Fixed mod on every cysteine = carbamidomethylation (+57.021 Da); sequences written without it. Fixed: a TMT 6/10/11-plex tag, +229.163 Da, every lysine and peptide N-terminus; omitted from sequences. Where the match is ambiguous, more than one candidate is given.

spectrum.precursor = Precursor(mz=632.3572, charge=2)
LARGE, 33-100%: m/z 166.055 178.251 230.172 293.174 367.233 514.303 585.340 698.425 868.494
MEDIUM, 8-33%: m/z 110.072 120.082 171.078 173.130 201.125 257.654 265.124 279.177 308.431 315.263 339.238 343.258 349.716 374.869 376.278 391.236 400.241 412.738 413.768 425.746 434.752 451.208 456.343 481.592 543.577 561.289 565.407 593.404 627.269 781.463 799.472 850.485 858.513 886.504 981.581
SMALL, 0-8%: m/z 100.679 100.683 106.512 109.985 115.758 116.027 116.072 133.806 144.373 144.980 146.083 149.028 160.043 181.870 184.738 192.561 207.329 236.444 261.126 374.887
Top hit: HFALTSLVM[Oxidation] (very strong)
Elemental formula: C55[13C]4H95N12[15N]O15S | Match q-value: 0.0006 | From protein: TRAP dicarboxylate transporter-DctP subunit (Dhaf_1793, B8FQE9) | Location: 245-253 | Species: Desulfitobacterium hafniense | Peptide ends: one end was not made by the enzyme | Order taken from the database: none
Fragment ions: b3 = 585.340 | y1 = 166.055 | b6-H2O = 868.494 | b1 = 367.233 | whole tag = 230.172 | b4 = 698.425 | b2 = 514.303 | b6 = 886.504 | y2 = 265.124 | b6-H2O 2+ = 434.752 | y2-CH4SO = 201.125 | b5-H2O 2+ = 391.236 | b7-H2O = 981.581 | F immonium = 120.082 | H immonium = 110.072 | a1 = 339.238 | b5 = 799.472 | b5 2+ = 400.241 | b5-H2O = 781.463 | b4 2+ = 349.716 | a6 = 858.513

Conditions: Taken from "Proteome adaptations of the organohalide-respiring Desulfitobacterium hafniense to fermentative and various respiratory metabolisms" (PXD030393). The sample was prepared from Desulfitobacterium hafniense DCB-2. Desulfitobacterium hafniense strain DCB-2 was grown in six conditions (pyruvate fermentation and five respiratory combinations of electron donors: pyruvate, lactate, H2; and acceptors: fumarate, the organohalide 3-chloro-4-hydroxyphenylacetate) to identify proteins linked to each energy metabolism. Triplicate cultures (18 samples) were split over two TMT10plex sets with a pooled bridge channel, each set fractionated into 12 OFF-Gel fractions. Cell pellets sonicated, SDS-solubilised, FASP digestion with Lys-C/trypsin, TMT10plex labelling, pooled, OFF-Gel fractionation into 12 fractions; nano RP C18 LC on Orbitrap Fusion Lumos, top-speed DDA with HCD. Proteolysis: trypsin. Tandem mass spectra were obtained on Orbitrap Fusion Lumos by means of HCD fragmentation.